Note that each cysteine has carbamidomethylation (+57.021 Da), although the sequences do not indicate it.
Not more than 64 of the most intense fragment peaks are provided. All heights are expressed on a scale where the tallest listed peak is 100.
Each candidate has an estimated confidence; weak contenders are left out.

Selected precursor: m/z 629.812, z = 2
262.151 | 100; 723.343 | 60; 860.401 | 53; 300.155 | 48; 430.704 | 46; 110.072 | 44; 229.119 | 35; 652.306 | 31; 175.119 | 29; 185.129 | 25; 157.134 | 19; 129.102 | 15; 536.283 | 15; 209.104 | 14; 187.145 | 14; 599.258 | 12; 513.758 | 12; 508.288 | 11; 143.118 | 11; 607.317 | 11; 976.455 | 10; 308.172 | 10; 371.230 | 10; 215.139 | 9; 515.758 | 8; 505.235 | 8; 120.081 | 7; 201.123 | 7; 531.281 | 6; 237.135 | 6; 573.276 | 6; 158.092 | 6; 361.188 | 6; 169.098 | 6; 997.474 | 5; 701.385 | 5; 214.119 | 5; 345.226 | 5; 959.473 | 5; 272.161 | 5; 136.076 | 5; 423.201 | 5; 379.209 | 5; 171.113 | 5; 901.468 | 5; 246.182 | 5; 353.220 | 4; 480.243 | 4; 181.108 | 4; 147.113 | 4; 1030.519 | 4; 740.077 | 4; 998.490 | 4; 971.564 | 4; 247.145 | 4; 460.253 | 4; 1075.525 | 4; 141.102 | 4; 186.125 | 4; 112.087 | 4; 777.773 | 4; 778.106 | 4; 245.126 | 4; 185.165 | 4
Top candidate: LDAVHAFQDSR
Probability: 99%
Not ruled out: nothing close
Mods: none
Formula: C54H83N17O18
Explained intensity: 73%
Backbone bonds with an ion: 9 of 10
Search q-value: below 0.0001
Protein match: Malto-oligosyltrehalose trehalohydrolase (treZ, Q0RNX1)
Location: 249-259
Protein's organism: Frankia alni
Fragment matches: 175.119 y1, 262.151 y2, 505.235 y4, 652.306 y5, 723.343 y6, 860.401 y7, 430.704 y7++, 959.473 y8, 480.243 y8++, 515.758 y9++, 573.276 y10++, 229.119 b2, 300.155 b3, 536.283 b5, 607.317 b6, 997.474 b9, 158.092 y1-NH3, 245.126 y2-NH3, 201.123 a2, 272.161 a3, 508.288 a5, 143.118 int(AV-CO), 171.113 int(AV), 181.108 int(HA-CO), 209.104 int(HA), 237.135 int(VH), 308.172 int(AVH), 379.209 int(AVHA), 423.201 int(DAVH), 110.072 imm(H), 112.087 imm(R-NH3), 120.081 imm(F)

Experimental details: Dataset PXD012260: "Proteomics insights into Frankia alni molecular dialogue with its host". The origin of the sample is Frankia alni ACN14a. The digesting enzyme was trypsin. Instrument of acquisition: Q Exactive.